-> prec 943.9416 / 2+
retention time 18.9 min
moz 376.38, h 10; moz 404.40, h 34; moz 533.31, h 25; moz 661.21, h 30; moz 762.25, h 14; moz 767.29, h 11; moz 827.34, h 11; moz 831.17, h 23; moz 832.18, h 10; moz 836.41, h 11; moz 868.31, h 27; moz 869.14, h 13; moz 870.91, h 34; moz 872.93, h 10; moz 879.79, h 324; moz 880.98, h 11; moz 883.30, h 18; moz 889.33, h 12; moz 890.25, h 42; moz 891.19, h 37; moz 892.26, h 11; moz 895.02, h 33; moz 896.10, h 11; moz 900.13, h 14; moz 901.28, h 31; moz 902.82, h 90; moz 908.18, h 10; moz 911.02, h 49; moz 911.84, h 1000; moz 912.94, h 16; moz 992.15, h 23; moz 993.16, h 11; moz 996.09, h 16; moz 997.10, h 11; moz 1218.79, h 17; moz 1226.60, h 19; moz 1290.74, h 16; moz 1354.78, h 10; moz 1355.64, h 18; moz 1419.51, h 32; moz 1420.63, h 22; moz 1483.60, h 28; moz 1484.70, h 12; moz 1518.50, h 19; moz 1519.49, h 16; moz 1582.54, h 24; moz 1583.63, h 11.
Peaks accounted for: 1483.60 (y12), 404.40 (b1 +(itraq8)-V), 533.31 (b2 +E), 661.21 (b3 +Q), 1484.70 (y12 M+1)
Best match: (itraq8)-VEQTETPEM(ox)M(ox)EAR, 90%
Formula: C69[13C]7H127N20[15N]O30S2 | Precursor error: -0.9 ppm | Matched intensity: 6% | Precursor neutral mass: 1885.869 Da

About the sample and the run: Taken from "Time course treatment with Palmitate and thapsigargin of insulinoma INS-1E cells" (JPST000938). The sample analysed here came from Rattus rattus. Experimental condition: material: INS-1E insulinoma cells; strain: INS-1E. Cleavage enzyme: trypsin. The spectra come from LTQ Orbitrap Velos, and fragmentation was by CID. Expect fragment mass errors of up to 0.5 m/z.